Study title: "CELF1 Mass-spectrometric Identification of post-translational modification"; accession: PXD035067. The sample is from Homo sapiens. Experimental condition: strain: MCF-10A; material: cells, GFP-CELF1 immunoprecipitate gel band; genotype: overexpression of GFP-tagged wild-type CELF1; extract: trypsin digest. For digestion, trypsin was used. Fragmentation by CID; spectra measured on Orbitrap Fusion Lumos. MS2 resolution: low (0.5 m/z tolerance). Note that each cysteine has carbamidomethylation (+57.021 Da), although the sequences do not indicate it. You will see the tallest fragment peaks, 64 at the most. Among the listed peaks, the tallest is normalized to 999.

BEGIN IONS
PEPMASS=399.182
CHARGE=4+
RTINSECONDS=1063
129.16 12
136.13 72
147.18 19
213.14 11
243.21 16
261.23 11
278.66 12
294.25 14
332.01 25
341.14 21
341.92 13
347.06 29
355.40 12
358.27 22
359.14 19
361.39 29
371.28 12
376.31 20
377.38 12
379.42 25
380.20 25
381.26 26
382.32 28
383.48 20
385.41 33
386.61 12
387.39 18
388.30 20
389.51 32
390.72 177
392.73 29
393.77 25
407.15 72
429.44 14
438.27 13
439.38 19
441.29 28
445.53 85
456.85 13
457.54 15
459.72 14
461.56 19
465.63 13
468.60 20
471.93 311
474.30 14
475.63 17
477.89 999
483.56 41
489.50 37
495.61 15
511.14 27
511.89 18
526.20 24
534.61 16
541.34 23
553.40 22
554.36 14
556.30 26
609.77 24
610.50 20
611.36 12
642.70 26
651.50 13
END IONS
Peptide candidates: {"YPDHMKQ(deam)HDFFK": "95%"}
Modifications: deamidation on Q7 | Calculated mass: 1592.7082 Da | Cleavages seen: 6 of 11 | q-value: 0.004 | Source protein: Green fluorescent protein (GFP, P42212) | Location: 74-85 | Stretches of unproven order: M5-H8, F10-K12
Peak identities:
441.29  y3
556.30  y4
541.34  y8++
609.77  y9++
445.53  y10+++
477.89  y11+++
471.93  y11-H2O+++ or y11-NH3+++